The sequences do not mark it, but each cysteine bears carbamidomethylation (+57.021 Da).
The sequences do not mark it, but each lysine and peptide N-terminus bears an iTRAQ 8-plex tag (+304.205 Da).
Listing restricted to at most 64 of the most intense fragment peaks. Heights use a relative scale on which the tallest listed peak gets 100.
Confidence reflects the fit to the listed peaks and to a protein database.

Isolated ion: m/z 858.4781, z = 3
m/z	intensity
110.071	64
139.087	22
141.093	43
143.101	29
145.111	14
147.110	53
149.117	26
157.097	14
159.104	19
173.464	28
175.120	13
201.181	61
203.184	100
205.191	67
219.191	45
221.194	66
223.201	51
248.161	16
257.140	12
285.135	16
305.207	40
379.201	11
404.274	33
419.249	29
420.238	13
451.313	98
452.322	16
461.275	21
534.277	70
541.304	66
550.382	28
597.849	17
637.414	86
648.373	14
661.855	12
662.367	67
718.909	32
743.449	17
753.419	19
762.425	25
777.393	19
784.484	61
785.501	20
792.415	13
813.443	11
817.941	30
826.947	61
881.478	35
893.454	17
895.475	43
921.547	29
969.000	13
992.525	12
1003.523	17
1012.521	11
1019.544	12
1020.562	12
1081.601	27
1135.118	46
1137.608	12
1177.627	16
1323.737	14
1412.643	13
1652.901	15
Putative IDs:
#1 NDKDIELSEHFSVK | 0.99
Modified residues: only the fixed ones | Chemical formula: C93[13C]21H185N28[15N]3O35 | Calculated monoisotopic mass: 2572.4265 Da | Precursor mass error: -5.4 ppm | Cleavages seen: 12 of 13 | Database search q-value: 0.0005 | Precursor neutral mass: 2572.412 Da | Residues the ladder does not order: K3-D4
Peaks accounted for:
- y1, 451.313
- y2, 550.382
- y3, 637.414
- y4, 784.484
- y5, 921.547
- y5²⁺, 461.275
- y7, 1137.608
- y12²⁺, 1020.562
- b1, 419.249
- b2, 534.277
- b4, 1081.601
- b4²⁺, 541.304
- b5²⁺, 597.849
- b6, 1323.737
- b6²⁺, 662.367
- b7²⁺, 718.909
- b8²⁺, 762.425
- b9, 1652.901
- b9²⁺, 826.947
- b10²⁺, 895.475
- b11²⁺, 969.000
- b12²⁺, 1012.521
- b8-H2O²⁺, 753.419
- b9-H2O²⁺, 817.941
- b12-H2O²⁺, 1003.523
- H immonium, 110.071

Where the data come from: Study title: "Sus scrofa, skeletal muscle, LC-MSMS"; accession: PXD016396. The sample was prepared from Sus scrofa domesticus. Experimental condition: run type: fraction series; strain: Duroc x Landrace x Large White crossbred; material: longissimus dorsi skeletal muscle; multiplexed diets: control (1.31% lysine), lysine deficiency (0.83% lysine), lysine rescue, pooled reference; fraction: 10. The proteins underwent trypsin digestion. MS2 spectra: HCD, acquired on Orbitrap Fusion.